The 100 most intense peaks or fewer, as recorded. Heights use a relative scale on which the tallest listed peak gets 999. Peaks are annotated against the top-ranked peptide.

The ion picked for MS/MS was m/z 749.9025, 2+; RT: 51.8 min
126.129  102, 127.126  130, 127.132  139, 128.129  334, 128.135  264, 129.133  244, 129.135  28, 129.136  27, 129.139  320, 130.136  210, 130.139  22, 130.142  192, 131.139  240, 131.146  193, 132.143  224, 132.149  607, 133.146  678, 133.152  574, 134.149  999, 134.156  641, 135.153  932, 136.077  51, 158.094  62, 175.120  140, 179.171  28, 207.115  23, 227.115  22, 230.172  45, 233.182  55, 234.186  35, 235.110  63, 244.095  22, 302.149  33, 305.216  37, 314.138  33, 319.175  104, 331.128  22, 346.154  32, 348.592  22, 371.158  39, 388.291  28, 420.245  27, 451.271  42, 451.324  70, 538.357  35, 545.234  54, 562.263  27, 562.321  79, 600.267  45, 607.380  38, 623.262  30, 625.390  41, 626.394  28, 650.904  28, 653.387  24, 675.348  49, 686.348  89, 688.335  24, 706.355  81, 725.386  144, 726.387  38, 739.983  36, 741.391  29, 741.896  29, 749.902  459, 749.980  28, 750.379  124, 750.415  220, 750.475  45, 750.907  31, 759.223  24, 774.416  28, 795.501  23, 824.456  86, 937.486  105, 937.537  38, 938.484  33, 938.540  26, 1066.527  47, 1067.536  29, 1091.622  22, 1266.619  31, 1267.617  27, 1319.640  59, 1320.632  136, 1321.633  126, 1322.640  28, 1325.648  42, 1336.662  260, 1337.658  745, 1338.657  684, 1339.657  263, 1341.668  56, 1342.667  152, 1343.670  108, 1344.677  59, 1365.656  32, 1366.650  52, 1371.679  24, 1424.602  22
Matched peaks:
- 134.149: reporter ion
- 135.153: reporter ion
- 133.146: reporter ion
- 134.156: reporter ion
- 132.149: reporter ion
- 133.152: reporter ion
- 749.902: p^2
- 128.129: reporter ion
- 129.139: reporter ion
- 128.135: reporter ion
- 129.133: reporter ion
- 131.139: reporter ion
- 132.143: reporter ion
- 130.136: reporter ion
- 131.146: reporter ion
- 130.142: reporter ion
- 725.386: b3
- 175.120: y1
- 127.132: reporter ion
- 127.126: reporter ion
- 937.486: y8
- 319.175: y3
- 126.129: reporter ion
- 824.456: b4
- 562.321: b2
- 158.094: y1-NH3
- 545.234: y5-NH3
- 136.077: imm(Y)
- 675.348: y6
- 1066.527: y9
- 937.537: b5
- 726.387: b3+i
- 305.216: tag ion
- 938.484: y8+i
- 302.149: y3-NH3
- 1067.536: y9+i
- 741.391: p-NH3^2
- 741.896: p-NH3^2+i
- 774.416: y7
- 129.135: reporter ion
- 562.263: y5
- 129.136: reporter ion
- 938.540: b5+i
- 331.128: int NES
- 130.139: reporter ion
First choice: (tmtpro)-QEYVLNESGR, probability 99%
Precursor mass error: +10.4 ppm | Explained intensity: 66% | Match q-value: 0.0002 | Protein: Protein-glutamine gamma-glutamyltransferase K (Tgm1, Q9JLF6) | Protein positions: 264-273 | Protein's organism: Mus musculus | Observed mass: 1497.790 Da | Order not shown by the fragments: N6-E7, S8-G9

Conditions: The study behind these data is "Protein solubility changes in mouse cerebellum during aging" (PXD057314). The sample originates from Mus musculus. Recorded for this sample: run type: fraction series; material: cerebellum; fraction: 42. Digestion was done with trypsin. MS/MS on Orbitrap Exploris 480, fragmentation by HCD.